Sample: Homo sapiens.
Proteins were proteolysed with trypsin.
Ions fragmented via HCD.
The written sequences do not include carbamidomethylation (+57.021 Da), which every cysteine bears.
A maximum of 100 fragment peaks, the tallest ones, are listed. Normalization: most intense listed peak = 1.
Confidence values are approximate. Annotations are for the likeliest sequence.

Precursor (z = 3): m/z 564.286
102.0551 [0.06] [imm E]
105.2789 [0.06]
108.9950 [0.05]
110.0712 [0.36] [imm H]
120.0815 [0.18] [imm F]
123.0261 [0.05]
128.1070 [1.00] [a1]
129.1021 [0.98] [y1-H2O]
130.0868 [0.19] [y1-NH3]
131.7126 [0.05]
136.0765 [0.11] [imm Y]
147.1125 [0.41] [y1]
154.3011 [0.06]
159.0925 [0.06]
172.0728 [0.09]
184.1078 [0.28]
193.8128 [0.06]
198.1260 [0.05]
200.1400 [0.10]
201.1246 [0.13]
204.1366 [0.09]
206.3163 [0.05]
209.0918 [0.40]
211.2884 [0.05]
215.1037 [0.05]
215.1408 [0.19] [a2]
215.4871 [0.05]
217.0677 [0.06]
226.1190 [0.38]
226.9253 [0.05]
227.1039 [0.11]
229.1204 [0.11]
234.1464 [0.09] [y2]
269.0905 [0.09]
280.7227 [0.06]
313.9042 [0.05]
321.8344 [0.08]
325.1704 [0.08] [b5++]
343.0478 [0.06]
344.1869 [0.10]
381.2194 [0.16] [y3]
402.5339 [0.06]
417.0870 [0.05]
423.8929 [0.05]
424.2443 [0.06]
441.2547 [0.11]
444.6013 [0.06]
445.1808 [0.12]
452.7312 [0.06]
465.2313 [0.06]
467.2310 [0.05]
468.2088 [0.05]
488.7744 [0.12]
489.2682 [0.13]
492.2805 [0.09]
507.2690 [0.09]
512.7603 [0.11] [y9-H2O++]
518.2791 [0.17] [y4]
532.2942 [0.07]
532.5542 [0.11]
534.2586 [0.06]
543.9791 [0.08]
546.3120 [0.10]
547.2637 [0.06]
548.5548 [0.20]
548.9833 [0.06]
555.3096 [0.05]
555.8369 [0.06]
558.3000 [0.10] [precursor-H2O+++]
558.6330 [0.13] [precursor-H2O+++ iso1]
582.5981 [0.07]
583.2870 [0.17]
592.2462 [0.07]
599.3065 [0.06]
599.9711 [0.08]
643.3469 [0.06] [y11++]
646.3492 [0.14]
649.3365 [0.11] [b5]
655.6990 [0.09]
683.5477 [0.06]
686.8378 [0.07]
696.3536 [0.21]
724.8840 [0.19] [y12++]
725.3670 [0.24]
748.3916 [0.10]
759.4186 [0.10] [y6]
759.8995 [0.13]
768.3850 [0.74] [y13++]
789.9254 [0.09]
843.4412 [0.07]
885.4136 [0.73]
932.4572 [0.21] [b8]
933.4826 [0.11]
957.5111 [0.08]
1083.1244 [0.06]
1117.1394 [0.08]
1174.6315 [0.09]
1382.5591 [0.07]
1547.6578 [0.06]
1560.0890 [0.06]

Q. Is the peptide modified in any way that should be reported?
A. Yes. Modification list: acetylation on the N-terminus.

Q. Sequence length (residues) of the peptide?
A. It contains 14 residues.

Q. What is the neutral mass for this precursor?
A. Using (m/z − 1.00728) × 3, the mass is 1689.836 Da.

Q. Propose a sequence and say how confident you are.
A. {"(+42.01)-LSYRSPGEIQHFSK": "99%"}

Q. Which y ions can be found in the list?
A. y1, y2, y3, y4, y6, y11, y12 and y13.

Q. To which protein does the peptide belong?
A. Caspase recruitment domain-containing protein 8 (CARD8, Q9Y2G2), residues 391 to 404.